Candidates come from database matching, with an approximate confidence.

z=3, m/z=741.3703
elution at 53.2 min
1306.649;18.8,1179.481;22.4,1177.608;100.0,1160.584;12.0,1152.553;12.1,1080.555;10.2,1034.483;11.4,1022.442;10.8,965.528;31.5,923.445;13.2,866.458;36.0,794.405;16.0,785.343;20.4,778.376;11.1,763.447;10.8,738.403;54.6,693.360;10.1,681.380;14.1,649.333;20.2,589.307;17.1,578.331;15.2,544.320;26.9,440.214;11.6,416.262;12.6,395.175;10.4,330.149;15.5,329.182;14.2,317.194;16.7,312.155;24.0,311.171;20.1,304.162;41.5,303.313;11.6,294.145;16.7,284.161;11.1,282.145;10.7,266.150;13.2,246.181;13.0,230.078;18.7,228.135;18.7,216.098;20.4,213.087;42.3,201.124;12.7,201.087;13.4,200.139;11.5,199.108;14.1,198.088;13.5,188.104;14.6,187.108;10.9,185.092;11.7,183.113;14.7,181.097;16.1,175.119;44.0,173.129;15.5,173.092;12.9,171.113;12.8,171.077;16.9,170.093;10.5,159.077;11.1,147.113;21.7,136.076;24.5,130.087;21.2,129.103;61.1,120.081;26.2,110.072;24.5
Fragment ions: 110.072 is immonium H, 159.077 is internal SA, 171.113 is internal VA, 173.129 is internal SL-CO, 175.119 is y1, 183.113 is internal SL-H2O, 185.092 is internal PD-CO, 188.104 is a2, 198.088 is b2-H2O, 200.139 is internal NL-CO, 201.124 is internal SL, 213.087 is internal PD, 216.098 is b2, 228.135 is internal NL, 230.078 is internal DN, 311.171 is b3-H2O, 312.155 is b3-NH3, 317.194 is y3, 329.182 is b3, 416.262 is y4, 440.214 is internal PDVQ, 544.320 is y5, 589.307 is y11²⁺, 681.380 is y6, 738.403 is y7, 785.343 is b8-H2O, 866.458 is y8, 965.528 is y9, 1080.555 is y10, 1160.584 is y11-NH3, 1177.608 is y11, 1306.649 is y12
First choice: QSLSSADNLEPDVQGHQVAAR (secure, 99%)
Modified residues: none | Explained intensity: 57% | Bond coverage: 13 of 20 | Source protein: Brefeldin A-inhibited guanine nucleotide-exchange protein 2 (Arfgef2, A2A5R2) | Protein positions: 352-372 | Protein's organism: Mus musculus | Measured neutral mass: 2221.089 Da | Order taken from the database: Q1-S2, S4-L9

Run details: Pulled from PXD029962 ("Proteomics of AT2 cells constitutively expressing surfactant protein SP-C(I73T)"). Organism of origin: Mus musculus. For digestion, trypsin was used. How were the spectra acquired? On Q Exactive HF, using HCD.